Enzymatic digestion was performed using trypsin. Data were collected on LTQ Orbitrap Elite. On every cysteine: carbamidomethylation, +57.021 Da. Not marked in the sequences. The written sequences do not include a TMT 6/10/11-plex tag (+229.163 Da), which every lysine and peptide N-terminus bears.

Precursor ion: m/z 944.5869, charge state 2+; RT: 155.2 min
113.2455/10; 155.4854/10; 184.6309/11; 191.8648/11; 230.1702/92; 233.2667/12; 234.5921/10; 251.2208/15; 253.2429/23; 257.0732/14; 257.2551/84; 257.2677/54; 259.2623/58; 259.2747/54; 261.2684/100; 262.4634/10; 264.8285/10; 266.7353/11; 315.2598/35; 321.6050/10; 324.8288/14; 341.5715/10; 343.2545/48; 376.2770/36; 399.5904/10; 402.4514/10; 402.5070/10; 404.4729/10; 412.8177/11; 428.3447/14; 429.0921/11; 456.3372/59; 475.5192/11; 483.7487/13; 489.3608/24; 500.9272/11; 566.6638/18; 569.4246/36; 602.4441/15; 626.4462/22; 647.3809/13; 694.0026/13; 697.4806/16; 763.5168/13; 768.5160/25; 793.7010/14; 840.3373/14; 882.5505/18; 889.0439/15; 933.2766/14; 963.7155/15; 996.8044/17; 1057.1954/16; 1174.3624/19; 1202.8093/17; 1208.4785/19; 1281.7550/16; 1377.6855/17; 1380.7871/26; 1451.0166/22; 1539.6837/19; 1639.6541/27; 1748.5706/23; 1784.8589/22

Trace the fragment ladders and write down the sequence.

The precursor ion (m/z 944.5869, charge 2+) has a neutral mass of 1887.159 Da.

y ladder (C-terminus first), start = water + proton (19.018):
y1 376.2770: +357.2592 = K(+229.16)
y2 489.3608: +113.0838 = L/I
y3 602.4441: +113.0833 = L/I
Remaining mass between the last y ion and MH+: 1285.72 = a stretch that the mass alone does not identify

b series read N-terminus first; origin at a proton (1.007):
b1 343.2545: +342.2472 = L/I with the terminal +229.16
b2 456.3372: +113.0827 = L/I
b3 569.4246: +113.0874 = L/I
b4 626.4462: +57.0216 = G
b5 697.4806: +71.0344 = A
b6 768.5160: +71.0354 = A
b7 882.5505: +114.0345 = N

Between the cleavages of b 882.5505 and y 602.4441, by the precursor mass: 404.18 = a stretch that the mass alone does not identify

So far the sequence reads LLLGAAN[gap 404.18]LLK, with masses in place of the unread parts. L = Leu or Ile.

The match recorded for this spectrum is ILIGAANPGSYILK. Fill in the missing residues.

404.18 Da is PGSY, whose residues add up to 404.170.
Peptide mass: 1887.160 Da (calculated).

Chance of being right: 99%
Ions assigned:
- tag ion, 230.1702
- a1, 315.2598
- b1, 343.2545
- y1, 376.2770
- a2, 428.3447
- b2, 456.3372
- y2, 489.3608
- b3, 569.4246
- y3, 602.4441
- b4, 626.4462
- b5, 697.4806
- b6, 768.5160
- b7, 882.5505